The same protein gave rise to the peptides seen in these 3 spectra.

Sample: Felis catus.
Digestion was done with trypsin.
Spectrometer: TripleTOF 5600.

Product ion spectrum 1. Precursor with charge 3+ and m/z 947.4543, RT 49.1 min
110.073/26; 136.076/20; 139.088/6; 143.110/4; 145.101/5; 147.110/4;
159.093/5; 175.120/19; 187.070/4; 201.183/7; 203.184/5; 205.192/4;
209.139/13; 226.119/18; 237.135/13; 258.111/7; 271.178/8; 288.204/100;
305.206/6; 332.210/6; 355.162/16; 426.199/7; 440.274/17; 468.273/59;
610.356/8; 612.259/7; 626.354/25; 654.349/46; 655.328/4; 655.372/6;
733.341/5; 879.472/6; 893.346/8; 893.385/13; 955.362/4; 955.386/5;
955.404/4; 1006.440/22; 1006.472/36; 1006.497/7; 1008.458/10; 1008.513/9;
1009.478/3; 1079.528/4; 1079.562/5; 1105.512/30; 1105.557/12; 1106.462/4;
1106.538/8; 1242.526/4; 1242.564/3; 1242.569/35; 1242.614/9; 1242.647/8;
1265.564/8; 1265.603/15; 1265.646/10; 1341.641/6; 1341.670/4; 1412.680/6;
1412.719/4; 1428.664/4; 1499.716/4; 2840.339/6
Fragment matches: 175.120 = y1+ | 288.204 = y2+ | 733.341 = y6+ | 893.385 = y7+ | 1006.472 = y8+ | 1105.512 = y9+ | 1242.569 = y10+ | 1341.670 = y11+ | 1412.680 = y12+ | 468.273 = b1+ | 654.349 = b2+ | 879.472 = b4+ | 1008.513 = b5+ | 1079.562 = b6+ | 1265.603 = b8+ | 1428.664 = b9+ | 1499.716 = b10+ | 271.178 = y2-NH3+ | 440.274 = a1+ | 626.354 = a2+ | 187.070 = internal-GE | 209.139 = internal-VH-CO | 226.119 = internal-PQ | 237.135 = internal-VH | 258.111 = internal-QE | 355.162 = internal-PQE | 426.199 = internal-PQEA | 110.073 = imm(H) | 136.076 = imm(Y) | 159.093 = imm(W)
Top hit: [iTRAQ8plex]-YWPQEAGEYAVHVLC[Carbamidomethyl]NSEDIR [0.99]

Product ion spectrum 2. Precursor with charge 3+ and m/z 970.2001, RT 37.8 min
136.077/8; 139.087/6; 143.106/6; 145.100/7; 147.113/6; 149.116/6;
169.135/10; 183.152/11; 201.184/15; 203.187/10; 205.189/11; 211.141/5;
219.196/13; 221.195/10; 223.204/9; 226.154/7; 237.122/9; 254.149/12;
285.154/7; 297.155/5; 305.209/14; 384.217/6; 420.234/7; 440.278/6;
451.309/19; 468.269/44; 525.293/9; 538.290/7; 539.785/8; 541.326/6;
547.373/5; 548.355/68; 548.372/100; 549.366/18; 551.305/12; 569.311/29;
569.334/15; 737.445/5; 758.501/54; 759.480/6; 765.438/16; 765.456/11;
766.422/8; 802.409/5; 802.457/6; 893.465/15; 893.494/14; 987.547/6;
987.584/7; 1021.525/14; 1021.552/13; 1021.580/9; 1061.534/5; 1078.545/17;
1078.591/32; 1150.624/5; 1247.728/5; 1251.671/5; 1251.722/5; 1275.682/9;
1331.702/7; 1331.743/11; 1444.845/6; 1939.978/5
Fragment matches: 451.309 = y1+ | 548.372 = y2+ | 758.501 = y4+ | 987.584 = y7+ | 1150.624 = y8+ | 1251.671 = y9+ | 468.269 = b1+ | 569.334 = b2+ | 765.438 = b4+ | 893.494 = b5+ | 1021.552 = b6+ | 1078.591 = b7+ | 1331.743 = b10+ | 551.305 = b2-H2O+ | 1061.534 = b7-NH3+ | 440.278 = a1+ | 541.326 = a2+ | 737.445 = a4+ | 211.141 = internal-PI | 254.149 = internal-GPV | 285.154 = internal-GIN | 384.217 = internal-VGIN | 136.077 = imm(Y) | 305.209 = intact tag
Top hit: [iTRAQ8plex]-YTPVQQGPVGINVTYGGDPIPK[iTRAQ8plex] [0.99]

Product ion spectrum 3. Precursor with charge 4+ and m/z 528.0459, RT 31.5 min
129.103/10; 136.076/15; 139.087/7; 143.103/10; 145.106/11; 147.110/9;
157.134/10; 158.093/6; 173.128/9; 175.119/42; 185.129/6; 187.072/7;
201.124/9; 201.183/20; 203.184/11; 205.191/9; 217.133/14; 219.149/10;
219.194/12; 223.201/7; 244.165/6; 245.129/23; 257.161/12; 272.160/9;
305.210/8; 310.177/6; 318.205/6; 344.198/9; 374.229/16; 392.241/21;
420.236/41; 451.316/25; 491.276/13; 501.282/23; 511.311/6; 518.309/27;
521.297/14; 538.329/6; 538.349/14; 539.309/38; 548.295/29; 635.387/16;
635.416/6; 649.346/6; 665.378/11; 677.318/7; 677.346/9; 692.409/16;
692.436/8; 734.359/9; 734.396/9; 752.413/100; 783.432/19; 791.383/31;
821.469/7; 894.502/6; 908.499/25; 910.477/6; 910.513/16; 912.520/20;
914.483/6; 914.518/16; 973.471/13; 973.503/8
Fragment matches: 451.316 = y1+ | 538.349 = y2+ | 318.205 = y3++ | 692.436 = y4+ | 821.469 = y5+ | 420.236 = b1+ | 491.276 = b2+ | 548.295 = b3+ | 677.346 = b4+ | 734.359 = b5+ | 791.383 = b6+ | 973.503 = b8-H2O+ | 392.241 = a1+ | 649.346 = a4+ | 272.160 = internal-SLA | 305.210 = intact tag
Top hit: [iTRAQ8plex]-DAGEGGLSLAIEGPSK[iTRAQ8plex] [0.99]

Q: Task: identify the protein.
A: Calponin-homology (CH) domain-containing protein (FLNA, A0ABI7VSR4).